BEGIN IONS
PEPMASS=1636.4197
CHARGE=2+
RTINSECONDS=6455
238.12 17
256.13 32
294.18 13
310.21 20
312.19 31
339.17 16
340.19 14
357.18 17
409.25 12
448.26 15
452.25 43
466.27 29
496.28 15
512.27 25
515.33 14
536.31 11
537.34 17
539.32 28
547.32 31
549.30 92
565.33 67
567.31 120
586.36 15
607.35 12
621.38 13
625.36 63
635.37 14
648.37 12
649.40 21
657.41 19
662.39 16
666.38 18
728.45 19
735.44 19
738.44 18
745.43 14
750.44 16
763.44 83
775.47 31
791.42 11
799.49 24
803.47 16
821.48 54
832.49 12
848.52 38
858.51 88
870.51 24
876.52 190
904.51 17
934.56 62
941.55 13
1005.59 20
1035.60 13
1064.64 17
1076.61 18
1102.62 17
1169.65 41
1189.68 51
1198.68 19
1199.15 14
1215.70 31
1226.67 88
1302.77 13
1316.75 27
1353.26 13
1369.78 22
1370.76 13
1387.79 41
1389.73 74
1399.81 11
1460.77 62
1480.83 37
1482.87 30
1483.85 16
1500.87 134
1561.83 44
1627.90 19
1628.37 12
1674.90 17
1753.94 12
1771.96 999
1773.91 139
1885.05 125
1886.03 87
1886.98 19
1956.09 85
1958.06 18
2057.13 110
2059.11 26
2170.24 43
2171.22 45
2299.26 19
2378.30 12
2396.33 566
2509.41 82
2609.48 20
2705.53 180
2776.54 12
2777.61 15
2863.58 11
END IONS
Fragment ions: 515.33 [y5] | 586.36 [y6 +A] | 657.41 [y7 +A] | 728.45 [y8 +A] | 799.49 [y9 +A] | 870.51 [y10 +A] | 941.55 [y11 +A] | 1169.65 [y13 +PM] | 1226.67 [y14 +G] | 1389.73 [y15 +Y] | 1460.77 [y16 +A] | 1561.83 [y17 +T] | 1674.90 [y18 +L] | 1771.96 [y19 +P] | 1885.05 [y20 +I] | 1956.09 [y21 +A] | 2057.13 [y22 +T] | 2170.24 [y23 +L] | 2299.26 [y24 +E] | 2396.33 [y25 +P] | 2509.41 [y26 +L] | 2705.53 [y28 +PV] | 1353.26 [y28(2+)] | 2776.54 [y29 +A] | 2863.58 [y30 +S] | 1480.83 [y31(2+) +P] | 312.19 [b3 +TPL] | 409.25 [b4 +P] | 496.28 [b5 +S] | 567.31 [b6 +A] | 763.44 [b8 +PV] | 876.52 [b9 +L] | 1102.62 [b11 +PE] | 1215.70 [b12 +L] | 1316.75 [b13 +T] | 1387.79 [b14 +A] | 1500.87 [b15 +I] | 1753.94 [y19-H2O] | 1076.61 [y23-H2O(2+)] | 2378.30 [y25-H2O] | 294.18 [b3-H2O] | 549.30 [b6-H2O] | 745.43 [b8-H2O] | 858.51 [b9-H2O] | 1369.78 [b14-H2O] | 1482.87 [b15-H2O] | 539.32 [a6] | 735.44 [a8] | 848.52 [a9] | 1627.90 [precursor-NH3(2+)] | 238.12 [int. PSA-H2O] | 256.13 [int. PSA] | 310.21 [int. PVL] | 340.19 [int. LPE] | 452.25 [int. PSAPV] | 466.27 [int. PLPSA] | 512.27 [int. PELTA] | 536.31 [int. PVLPE] | 565.33 [int. PSAPVL] | 625.36 [int. PELTAI] | 649.40 [int. PVLPEL]
Hits:
#1 TPLPSAPVLPELTAIPLTAYGPMAAAAAAAAVVR	99%
Theoretical neutral mass: 3270.8050 Da; Error: +6.1 ppm; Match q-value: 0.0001; From protein: RNA-binding protein Musashi homolog 1 (MSI1, O43347); Protein positions: 251-284; Neutral mass: 3270.825 Da; Residues the ladder does not order: T1-L3, P7-V8, P22-M23, A30-R34

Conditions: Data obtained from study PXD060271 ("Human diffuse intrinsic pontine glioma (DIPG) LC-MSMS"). The sample was taken from Homo sapiens. Cleavage enzyme: trypsin. Acquired on Q Exactive HF with HCD.